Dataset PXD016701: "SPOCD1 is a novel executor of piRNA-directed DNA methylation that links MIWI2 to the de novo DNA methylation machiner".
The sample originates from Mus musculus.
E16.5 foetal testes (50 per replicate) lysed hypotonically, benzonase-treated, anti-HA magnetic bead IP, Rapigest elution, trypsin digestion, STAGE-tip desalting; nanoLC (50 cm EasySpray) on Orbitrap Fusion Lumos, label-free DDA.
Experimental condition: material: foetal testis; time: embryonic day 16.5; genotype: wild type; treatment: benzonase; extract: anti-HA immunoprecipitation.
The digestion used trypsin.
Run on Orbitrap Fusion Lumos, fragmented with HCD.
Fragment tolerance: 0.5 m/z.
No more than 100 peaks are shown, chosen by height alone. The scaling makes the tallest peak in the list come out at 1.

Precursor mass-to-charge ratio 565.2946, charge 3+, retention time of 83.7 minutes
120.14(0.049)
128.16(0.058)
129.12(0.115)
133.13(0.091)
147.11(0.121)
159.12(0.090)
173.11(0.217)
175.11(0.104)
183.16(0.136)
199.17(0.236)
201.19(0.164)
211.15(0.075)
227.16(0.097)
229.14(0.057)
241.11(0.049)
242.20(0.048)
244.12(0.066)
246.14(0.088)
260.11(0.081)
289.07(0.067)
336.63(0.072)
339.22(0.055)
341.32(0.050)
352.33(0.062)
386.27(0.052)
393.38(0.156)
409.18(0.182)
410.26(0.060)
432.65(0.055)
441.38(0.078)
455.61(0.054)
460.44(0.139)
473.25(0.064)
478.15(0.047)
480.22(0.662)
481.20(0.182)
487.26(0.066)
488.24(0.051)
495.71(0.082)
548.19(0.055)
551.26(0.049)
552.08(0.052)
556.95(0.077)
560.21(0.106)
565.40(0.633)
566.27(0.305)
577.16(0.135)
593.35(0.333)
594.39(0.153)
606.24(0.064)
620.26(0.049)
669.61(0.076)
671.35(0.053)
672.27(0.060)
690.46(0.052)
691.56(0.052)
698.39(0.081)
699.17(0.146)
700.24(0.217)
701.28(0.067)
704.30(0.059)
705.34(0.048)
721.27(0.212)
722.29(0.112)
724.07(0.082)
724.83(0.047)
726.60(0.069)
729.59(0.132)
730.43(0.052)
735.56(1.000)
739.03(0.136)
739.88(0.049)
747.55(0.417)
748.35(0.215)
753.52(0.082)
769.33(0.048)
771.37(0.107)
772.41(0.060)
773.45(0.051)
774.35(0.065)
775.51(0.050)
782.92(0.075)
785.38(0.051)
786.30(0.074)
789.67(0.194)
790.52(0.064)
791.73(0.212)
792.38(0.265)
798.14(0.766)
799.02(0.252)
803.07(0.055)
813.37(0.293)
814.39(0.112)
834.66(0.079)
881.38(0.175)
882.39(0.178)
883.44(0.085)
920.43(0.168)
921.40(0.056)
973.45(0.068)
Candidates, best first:
* VTN[Deamidated]RDIIC[Carbamidomethyl]QIAYAR (confidence 0.85)
* other (confidence 0.15)
Modified residues: deamidation on N3 and carbamidomethylation on C8; Formula: C72H120N22O23S; Theoretical neutral mass: 1692.8617 Da; Mass error: +0.1 ppm; Intensity explained: 38%; Residues whose order the peaks leave open: R4-I6
Fragment assignments: y1 = 175.11 | y2 = 246.14 | y3 = 409.18 | y4 = 480.22 | y5 = 593.35 | y6 = 721.27 | y7 = 881.38 | y11+++ = 460.44 | y12++ = 747.55 | y13++ = 798.14 | b2 = 201.19 | b6 = 700.24 | b7 = 813.37 | b8 = 973.45 | b8++ = 487.26 | b9++ = 551.26 | y6-NH3 = 704.30 | b2-H2O = 183.16 | a2 = 173.11 | y3 M+1 = 410.26 | y4 M+1 = 481.20 | y5 M+1 = 594.39 | b6 M+1 = 701.28 | y6 M+1 = 722.29 | b7 M+1 = 814.39